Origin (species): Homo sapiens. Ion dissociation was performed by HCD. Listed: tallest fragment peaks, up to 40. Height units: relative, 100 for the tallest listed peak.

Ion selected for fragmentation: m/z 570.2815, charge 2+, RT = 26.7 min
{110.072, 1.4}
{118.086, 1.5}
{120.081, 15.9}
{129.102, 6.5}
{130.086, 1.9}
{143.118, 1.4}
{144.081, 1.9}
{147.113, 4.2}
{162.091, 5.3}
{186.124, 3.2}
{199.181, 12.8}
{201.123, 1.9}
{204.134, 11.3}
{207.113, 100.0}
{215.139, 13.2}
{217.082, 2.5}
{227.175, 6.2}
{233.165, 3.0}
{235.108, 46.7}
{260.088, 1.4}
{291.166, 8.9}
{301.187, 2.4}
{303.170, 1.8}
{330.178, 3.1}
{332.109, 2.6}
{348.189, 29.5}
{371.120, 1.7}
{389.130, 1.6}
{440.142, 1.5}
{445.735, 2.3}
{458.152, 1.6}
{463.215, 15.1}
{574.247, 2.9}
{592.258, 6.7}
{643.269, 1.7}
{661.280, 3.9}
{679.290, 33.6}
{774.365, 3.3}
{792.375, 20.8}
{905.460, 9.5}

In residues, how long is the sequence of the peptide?
11 amino acid residues.

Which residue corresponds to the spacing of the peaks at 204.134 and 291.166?
gap=87.032; residue=serine (S); residue mass=87.032

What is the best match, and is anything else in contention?
1) SFLLSEDGSGK	near certain

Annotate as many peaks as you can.
* 147.113 = y1
* 204.134 = y2
* 291.166 = y3
* 463.215 = y5
* 592.258 = y6
* 679.290 = y7
* 905.460 = y9
* 235.108 = b2
* 348.189 = b3
* 792.375 = b7
* 129.102 = y1-H2O
* 130.086 = y1-NH3
* 186.124 = y2-H2O
* 574.247 = y6-H2O
* 661.280 = y7-H2O
* 330.178 = b3-H2O
* 774.365 = b7-H2O
* 207.113 = a2
* 199.181 = internal-LL-CO
* 201.123 = internal-LS
* 217.082 = internal-SE
* 227.175 = internal-LL
* 260.088 = internal-DGS
* 332.109 = internal-SED
* 389.130 = internal-SEDG
* 120.081 = imm. F